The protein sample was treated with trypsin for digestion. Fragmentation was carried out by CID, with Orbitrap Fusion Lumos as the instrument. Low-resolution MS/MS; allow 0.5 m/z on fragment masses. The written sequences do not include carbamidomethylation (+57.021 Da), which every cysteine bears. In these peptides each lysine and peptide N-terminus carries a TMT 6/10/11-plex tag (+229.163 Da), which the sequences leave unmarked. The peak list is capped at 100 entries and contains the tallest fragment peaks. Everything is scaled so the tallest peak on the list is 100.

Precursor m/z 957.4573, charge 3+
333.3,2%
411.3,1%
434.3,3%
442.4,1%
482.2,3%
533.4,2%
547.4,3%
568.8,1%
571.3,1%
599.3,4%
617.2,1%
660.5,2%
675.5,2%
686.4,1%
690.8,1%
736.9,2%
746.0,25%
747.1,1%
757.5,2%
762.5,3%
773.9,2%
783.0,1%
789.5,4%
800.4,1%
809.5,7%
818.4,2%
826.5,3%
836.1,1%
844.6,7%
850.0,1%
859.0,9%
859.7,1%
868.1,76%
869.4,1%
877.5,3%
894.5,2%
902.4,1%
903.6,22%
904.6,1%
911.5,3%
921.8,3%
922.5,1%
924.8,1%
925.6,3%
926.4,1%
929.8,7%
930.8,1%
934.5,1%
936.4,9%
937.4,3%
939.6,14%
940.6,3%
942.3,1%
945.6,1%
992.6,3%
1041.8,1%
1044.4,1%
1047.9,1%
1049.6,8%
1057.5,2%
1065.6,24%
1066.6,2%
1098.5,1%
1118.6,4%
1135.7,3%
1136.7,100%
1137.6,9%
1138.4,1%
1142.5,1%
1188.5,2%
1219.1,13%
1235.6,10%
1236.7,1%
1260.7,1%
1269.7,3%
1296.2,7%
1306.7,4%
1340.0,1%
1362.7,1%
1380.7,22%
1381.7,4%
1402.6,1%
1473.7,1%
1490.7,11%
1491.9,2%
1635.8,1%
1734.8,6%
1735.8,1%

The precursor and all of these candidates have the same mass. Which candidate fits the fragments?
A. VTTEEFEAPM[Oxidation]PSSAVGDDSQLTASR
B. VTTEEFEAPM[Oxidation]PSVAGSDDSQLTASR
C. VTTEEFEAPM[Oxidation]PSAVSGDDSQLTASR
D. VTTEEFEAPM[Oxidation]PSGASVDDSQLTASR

The answer is VTTEEFEAPM[Oxidation]PSAVSGDDSQLTASR, option C. b and y ion matches: 22 for A, 21 for B, 24 for C and 20 for D.

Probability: 0.99
Annotation: y3 at 333.3 | y4 at 434.3 | y5 at 547.4 | y6 at 675.5 | y7 at 762.5 | y8 at 877.5 | y9 at 992.6 | y10 at 1049.6 | y12 at 1235.6 | y13 at 1306.7 | y15 at 1490.7 | y15 2+ at 746.0 | y18 2+ at 903.6 | b5 at 789.5 | b6 at 936.4 | b7 at 1065.6 | b10 at 1380.7 | b13 at 1635.8 | b13 2+ at 818.4 | b15 2+ at 911.5 | b21 2+ at 1219.1 | b22 2+ at 1269.7 | b12-H2O 2+ at 773.9 | b13-H2O 2+ at 809.5 | b23-H2O 2+ at 1296.2 | b14-H2O 2+ or y17-H2O 2+ at 859.0 | y17 2+ or b14 2+ at 868.1 | b8 or y11 at 1136.7 | b6 M+1 at 937.4 | b7 M+1 at 1066.6 | y12 M+1 at 1236.7 | b10 M+1 at 1381.7 | y15 M+1 at 1491.9